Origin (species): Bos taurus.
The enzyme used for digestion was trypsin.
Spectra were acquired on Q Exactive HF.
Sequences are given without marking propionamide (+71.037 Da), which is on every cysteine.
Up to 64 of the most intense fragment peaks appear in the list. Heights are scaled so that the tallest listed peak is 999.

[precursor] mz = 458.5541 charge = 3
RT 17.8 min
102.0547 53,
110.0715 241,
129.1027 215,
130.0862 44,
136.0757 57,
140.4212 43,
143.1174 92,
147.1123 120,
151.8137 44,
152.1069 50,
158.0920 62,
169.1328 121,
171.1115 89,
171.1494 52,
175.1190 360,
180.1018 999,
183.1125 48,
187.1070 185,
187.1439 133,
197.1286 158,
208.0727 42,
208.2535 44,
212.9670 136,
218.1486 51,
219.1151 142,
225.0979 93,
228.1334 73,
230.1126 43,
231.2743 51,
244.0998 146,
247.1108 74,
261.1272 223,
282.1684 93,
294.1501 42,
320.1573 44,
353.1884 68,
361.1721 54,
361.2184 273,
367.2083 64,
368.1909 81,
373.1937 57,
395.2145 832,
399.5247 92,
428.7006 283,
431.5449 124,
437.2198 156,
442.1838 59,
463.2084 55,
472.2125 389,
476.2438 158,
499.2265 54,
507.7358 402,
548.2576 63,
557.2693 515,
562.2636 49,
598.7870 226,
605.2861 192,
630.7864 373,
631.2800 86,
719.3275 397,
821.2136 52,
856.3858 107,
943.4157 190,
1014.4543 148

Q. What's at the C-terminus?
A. R, that is, arginine.

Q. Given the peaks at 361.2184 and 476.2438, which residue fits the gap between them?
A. Between the peaks lies a gap of 115.0254, matching aspartate (D), for which the residue mass is 115.0269.

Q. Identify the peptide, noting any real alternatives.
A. LM[Oxidation]VASHNEDSVR (99%)

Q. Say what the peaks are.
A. 102.0547 imm(E) | 110.0715 imm(H) | 143.1174 internal VA-CO | 158.0920 y1-NH3 | 171.1115 internal VA | 175.1190 y1 | 187.1070 internal SV | 197.1286 b2-CH4SO | 219.1151 internal M[Oxidation]V-CO | 225.0979 internal SH | 230.1126 y4-NH3^2+ | 247.1108 internal M[Oxidation]V | 261.1272 b2 | 361.2184 y3 | 428.7006 y7^2+ | 437.2198 precursor-CH4SO^3+ | 463.2084 y8-H2O^2+ | 472.2125 y8^2+ | 476.2438 y4 | 499.2265 y9-NH3^2+ | 507.7358 y9^2+ | 548.2576 y10-H2O^2+ | 557.2693 y10^2+ | 598.7870 y11-CH4SO^2+ | 605.2861 y5 | 630.7864 y11^2+ | 719.3275 y6 | 856.3858 y7 | 943.4157 y8 | 1014.4543 y9

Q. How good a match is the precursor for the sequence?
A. A theoretical m/z of 458.5541 puts the error at 0.0 ppm.

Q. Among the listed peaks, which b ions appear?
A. b2.

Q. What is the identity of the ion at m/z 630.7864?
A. The m/z 630.7864 peak is y11^2+, meaning the last 11 residues (MVASHNEDSVR), charge 2+.

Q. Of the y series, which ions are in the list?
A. y1, y3, y4, y5, y6, y7, y8, y9, y10 and y11.